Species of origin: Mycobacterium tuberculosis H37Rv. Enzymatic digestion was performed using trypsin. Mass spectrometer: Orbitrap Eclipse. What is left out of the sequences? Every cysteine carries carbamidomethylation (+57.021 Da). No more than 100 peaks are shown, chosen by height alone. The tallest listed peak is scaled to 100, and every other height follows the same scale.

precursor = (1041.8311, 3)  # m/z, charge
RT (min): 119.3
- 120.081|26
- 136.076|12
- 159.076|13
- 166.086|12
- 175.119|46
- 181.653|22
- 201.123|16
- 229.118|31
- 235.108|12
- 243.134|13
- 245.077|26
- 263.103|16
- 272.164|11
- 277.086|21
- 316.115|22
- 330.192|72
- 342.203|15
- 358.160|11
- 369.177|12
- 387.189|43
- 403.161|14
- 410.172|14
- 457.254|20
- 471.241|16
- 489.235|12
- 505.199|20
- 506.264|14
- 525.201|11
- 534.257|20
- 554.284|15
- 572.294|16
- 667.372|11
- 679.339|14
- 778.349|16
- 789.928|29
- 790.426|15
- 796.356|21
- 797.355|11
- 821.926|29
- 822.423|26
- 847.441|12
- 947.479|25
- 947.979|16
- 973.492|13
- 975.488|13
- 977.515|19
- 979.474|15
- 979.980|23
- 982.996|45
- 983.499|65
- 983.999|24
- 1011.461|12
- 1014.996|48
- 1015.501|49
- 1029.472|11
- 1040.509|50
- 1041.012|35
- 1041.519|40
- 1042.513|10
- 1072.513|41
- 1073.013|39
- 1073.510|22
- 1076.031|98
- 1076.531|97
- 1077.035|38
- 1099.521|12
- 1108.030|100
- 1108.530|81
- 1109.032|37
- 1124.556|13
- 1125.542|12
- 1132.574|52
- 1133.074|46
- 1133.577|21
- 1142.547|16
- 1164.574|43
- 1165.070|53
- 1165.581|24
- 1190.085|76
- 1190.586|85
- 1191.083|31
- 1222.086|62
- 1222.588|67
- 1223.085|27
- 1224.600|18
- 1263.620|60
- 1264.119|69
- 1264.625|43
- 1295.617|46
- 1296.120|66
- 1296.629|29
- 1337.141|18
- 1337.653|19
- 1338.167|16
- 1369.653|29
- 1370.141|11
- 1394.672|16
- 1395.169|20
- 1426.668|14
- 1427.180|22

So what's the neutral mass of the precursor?
Result 3122.471 Da; calc: (m/z − 1.00728) × 3.

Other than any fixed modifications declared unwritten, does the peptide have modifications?
Yes, it carries oxidation on M20.

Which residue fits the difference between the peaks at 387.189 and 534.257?
The residue matching the gap of 147.068 is phenylalanine (F), residue mass 147.068.

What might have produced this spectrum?
TGIDFFDIADAAEDVVRPAM[+15.9949]PAECLLDR [0.99]

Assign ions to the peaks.
120.08 imm F | 159.08 b2 | 175.12 y1 | 272.16 b3 | 316.12 AED internal | 342.20 LLD internal | 369.18 b4-18 | 387.19 b4 | 410.17 DFF internal | 506.26 a5 | 525.20 DFFD internal | 534.26 b5 | 778.35 b7-18 | 789.93 y14-64^2 | 790.43 y14-64^2+i | 796.36 b7 | 797.36 b7+i | 821.93 y14^2 | 822.42 y14^2+i | 947.48 y17-64^2 | 947.98 y17-64^2+i | 979.47 y17^2 | 979.98 y17^2+i | 983.00 y18-64^2 | 983.50 y18-64^2+i | 984.00 y18-64^2+2i | 1015.00 y18^2 | 1015.50 y18^2+i | 1040.51 y19-64^2 | 1041.01 y19-64^2+i | 1041.52 y19-64^2+2i | 1072.51 y19^2 | 1073.01 y19^2+i | 1073.51 y19^2+2i | 1076.03 y20-64^2 | 1076.53 y20-64^2+i | 1077.04 y20-64^2+2i | 1099.52 y20-17^2 | 1108.03 y20^2 | 1108.53 y20^2+i | 1109.03 y20^2+2i | 1132.57 y21-64^2 | 1133.07 y21-64^2+i | 1133.58 y21-64^2+2i | 1164.57 y21^2 | 1165.07 y21^2+i | 1165.58 y21^2+2i | 1190.09 y22-64^2 | 1190.59 y22-64^2+i | 1191.08 y22-64^2+2i | 1222.09 y22^2 | 1222.59 y22^2+i | 1223.09 y22^2+2i | 1224.60 y11-64 | 1263.62 y23-64^2 | 1264.12 y23-64^2+i | 1264.63 y23-64^2+2i | 1295.62 y23^2 | 1296.12 y23^2+i | 1296.63 y23^2+2i | 1394.67 y25-64^2 | 1395.17 y25-64^2+i | 1426.67 y25^2 | 1427.18 y25^2+i

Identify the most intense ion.
The peak at m/z 1108.030 belongs to y20^2, i.e. the last 20 residues (ADAAEDVVRPAMPAECLLDR), charge 2+.

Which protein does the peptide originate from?
4-hydroxy-2-oxohexanoate aldolase (hsaF, P9WMK5), residues 251 to 278.

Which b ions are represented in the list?
b2, b3, b4, b5 and b7.

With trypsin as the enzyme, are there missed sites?
Missed sites: 0.